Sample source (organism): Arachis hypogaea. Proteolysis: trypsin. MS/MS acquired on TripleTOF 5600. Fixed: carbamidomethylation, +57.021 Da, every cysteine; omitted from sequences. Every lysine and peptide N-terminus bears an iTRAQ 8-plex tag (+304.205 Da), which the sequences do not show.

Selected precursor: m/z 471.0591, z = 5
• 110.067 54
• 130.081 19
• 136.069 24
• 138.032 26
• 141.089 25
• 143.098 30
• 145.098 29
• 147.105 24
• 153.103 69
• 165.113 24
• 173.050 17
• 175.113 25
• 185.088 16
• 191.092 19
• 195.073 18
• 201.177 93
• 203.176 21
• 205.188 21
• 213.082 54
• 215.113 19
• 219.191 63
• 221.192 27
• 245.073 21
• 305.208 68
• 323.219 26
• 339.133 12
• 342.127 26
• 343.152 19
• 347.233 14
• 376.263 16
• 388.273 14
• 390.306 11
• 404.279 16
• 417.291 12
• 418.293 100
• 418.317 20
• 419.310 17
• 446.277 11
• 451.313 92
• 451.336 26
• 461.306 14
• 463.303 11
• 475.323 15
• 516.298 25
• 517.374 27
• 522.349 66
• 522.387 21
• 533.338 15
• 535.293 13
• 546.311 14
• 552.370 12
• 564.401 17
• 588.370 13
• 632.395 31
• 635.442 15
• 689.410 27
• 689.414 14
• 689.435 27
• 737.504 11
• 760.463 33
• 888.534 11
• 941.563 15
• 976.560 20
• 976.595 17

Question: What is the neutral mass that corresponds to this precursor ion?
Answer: Evaluating 5 × (m/z − 1.00728) gives 2350.259 Da.

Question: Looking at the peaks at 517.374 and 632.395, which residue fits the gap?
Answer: For a gap of 115.021, the match is aspartate (D), with residue mass 115.027.

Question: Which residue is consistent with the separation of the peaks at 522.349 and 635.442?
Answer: A gap of 113.093 fits leucine or isoleucine (L/I), residue mass 113.084.

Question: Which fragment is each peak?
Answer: 451.313 (y1 +K); 522.349 (y2 +A); 635.442 (y3 +I); 976.560 (y6 +PDE); 418.293 (b1 +I); 517.374 (b2 +V); 632.395 (b3 +D); 689.414 (b4 +G); 760.463 (b5 +A); 390.306 (a1); 342.127 (PDE internal)

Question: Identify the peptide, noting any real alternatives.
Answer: IVDGAQSSAAGNPDEIAK (firm)

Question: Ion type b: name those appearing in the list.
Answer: b1, b2, b3, b4 and b5.